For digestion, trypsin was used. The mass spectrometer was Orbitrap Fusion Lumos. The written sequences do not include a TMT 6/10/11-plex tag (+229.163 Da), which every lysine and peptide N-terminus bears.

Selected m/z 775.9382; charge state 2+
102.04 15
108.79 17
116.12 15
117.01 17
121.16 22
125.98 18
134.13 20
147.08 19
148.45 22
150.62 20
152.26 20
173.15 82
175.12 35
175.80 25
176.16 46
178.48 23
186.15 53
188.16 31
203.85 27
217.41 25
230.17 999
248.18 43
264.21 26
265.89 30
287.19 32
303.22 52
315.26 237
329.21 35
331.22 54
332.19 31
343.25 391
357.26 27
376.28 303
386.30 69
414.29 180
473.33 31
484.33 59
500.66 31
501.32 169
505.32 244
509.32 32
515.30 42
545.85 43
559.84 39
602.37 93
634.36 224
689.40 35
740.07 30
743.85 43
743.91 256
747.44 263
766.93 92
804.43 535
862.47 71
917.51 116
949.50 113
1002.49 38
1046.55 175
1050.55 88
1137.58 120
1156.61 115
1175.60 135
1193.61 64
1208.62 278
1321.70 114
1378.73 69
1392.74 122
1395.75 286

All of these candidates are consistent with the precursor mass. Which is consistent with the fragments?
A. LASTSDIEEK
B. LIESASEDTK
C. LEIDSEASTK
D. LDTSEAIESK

Best fit: A
Matched b and y fragment ions: 18 for A, 4 for B, 4 for C and 4 for D.

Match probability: 99%
Annotation: 230.17 is whole tag | 804.43 is b6 | 343.25 is b1 | 376.28 is y1 | 1208.62 is y9 | 747.44 is y4 | 505.32 is y2 | 315.26 is a1 | 634.36 is y3 | 414.29 is b2 | 1046.55 is b8 | 501.32 is b3 | 1175.60 is b9 | 1137.58 is y8 | 917.51 is b7 | 949.50 is y6 | 602.37 is b4 | 766.93 is precursor-H2O++ | 1050.55 is y7 | 862.47 is y5 | 386.30 is a2 | 689.40 is b5 | 473.33 is a3